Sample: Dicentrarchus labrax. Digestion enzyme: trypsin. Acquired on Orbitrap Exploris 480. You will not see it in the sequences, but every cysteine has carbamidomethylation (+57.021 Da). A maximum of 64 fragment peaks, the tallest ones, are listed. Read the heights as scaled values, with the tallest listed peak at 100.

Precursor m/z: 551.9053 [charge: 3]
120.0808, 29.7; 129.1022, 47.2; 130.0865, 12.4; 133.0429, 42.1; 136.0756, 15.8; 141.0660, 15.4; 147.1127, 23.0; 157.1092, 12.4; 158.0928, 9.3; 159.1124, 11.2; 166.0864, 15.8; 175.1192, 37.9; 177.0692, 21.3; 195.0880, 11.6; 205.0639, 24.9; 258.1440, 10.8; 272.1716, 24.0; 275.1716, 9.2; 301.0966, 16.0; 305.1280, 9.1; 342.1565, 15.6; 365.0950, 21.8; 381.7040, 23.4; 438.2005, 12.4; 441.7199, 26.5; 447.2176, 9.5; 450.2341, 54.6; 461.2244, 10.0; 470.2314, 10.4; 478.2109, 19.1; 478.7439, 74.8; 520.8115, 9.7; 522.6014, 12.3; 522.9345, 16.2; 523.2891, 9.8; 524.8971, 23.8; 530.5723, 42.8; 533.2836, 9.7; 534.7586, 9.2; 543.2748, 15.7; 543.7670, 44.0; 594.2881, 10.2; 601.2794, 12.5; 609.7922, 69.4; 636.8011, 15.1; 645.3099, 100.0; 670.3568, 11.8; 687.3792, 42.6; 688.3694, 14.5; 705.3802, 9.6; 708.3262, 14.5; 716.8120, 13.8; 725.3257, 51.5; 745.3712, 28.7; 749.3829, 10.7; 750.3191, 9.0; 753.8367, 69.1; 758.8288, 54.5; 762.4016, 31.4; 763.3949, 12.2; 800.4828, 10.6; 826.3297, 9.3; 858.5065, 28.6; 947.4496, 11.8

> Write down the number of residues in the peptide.
Length: 15 residues.

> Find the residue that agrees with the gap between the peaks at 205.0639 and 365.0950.
Gap of 160.0311 observed, consistent with residue mass 160.0306 for cysteine (C) with carbamidomethylation.

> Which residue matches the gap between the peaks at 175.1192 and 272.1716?
The gap comes to 97.0524. The residue that fits is proline (P), residue mass 97.0528.

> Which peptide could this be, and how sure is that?
#1 M[Oxidation]GCADFGHGGGYRPR - 0.99

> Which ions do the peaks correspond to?
Imm-F at 120.0808, Imm-C(cam) at 133.0429, Imm-Y at 136.0756, b2-CH4SO at 141.0660, y1-H2O at 157.1092, y1-NH3 at 158.0928, y1 at 175.1192, a2 at 177.0692, internal GH at 195.0880, b2 at 205.0639, y2 at 272.1716, b3-CH4SO at 301.0966, internal FGH at 342.1565, b3 at 365.0950, y7(2+) at 381.7040, y8-NH3(2+) at 441.7199, y8(2+) at 450.2341, y9-NH3(2+) at 470.2314, y9(2+) at 478.7439, precursor-CH4SO(3+) at 530.5723, y10-NH3(2+) at 543.7670, y11-NH3(2+) at 601.2794, y11(2+) at 609.7922, y12-NH3(2+) at 636.8011, y12(2+) at 645.3099, y6 at 705.3802, y13-NH3(2+) at 716.8120, y13(2+) at 725.3257, y7-NH3 at 745.3712, y14(2+) at 753.8367, y7 at 762.4016

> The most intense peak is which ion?
That's y12(2+) at m/z 645.3099, in other words the last 12 residues (ADFGHGGGYRPR), charge 2+.